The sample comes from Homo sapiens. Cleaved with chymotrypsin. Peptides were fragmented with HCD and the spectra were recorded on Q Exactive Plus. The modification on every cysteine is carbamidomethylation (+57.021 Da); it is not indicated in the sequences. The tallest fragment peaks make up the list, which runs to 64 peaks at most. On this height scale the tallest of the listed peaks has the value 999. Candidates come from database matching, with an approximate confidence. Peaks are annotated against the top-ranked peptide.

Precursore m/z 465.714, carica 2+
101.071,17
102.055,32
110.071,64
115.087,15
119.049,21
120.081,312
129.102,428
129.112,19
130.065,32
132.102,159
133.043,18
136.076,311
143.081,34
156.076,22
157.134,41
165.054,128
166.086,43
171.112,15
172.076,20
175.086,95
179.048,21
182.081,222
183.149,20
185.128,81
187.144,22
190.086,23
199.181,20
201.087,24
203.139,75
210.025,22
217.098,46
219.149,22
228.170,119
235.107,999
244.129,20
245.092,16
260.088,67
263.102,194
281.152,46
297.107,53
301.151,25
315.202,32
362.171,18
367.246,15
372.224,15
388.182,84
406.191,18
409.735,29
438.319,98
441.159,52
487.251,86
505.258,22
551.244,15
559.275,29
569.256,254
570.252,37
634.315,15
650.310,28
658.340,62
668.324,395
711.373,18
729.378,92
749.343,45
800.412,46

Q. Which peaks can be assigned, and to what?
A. 182.081 y1 +Y, 297.107 y2 +D, 441.159 y4 +SG, 569.256 y5 +K, 668.324 y6 +V, 263.102 b2 +DF, 362.171 b3 +V, 634.315 b6 +KSG, 749.343 b7 +D, 551.244 y5-18, 650.310 y6-18, 245.092 b2-18, 235.107 a2, 228.170 int VK, 260.088 int SGD, 315.202 int VKS, 372.224 int VKSG, 388.182 int KSGD, 120.081 F immonium, 136.076 Y immonium

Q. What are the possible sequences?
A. DFVKSGDY - 99%
Probable co-eluting peptide: KTAEEVAAL (2+, m/z 466.26): 132.102 y1, 203.139 y2, 559.275 b5, 658.340 b6, 729.378 b7, 800.412 b8